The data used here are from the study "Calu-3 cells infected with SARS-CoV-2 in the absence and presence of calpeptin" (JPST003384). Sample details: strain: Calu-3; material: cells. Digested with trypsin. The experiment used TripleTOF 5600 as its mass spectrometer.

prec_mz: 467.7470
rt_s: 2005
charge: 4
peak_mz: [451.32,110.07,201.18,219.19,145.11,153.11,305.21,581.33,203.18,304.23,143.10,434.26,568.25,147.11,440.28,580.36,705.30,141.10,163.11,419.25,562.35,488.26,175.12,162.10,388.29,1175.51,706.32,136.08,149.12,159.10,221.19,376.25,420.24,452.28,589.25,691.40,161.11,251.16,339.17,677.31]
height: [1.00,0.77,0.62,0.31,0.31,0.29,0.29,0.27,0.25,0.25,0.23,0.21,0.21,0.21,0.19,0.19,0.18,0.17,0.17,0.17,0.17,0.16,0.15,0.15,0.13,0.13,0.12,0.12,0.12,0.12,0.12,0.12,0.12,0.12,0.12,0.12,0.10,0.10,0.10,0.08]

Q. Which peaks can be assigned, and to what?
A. y1 +K(itraq8) 451.32 | y2 +E 580.36 | b1 +(itraq8)-N 419.25 | b2 +C(mmts) 568.25 | b3 +H 705.30 | b7 1175.51 | y2-H2O 562.35 | a3 677.31 | imm(H) 110.07 | tag ion 305.21

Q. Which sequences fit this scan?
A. (itraq8)-NC(mmts)HLNENIEK(itraq8)
Conf.: secure, 99%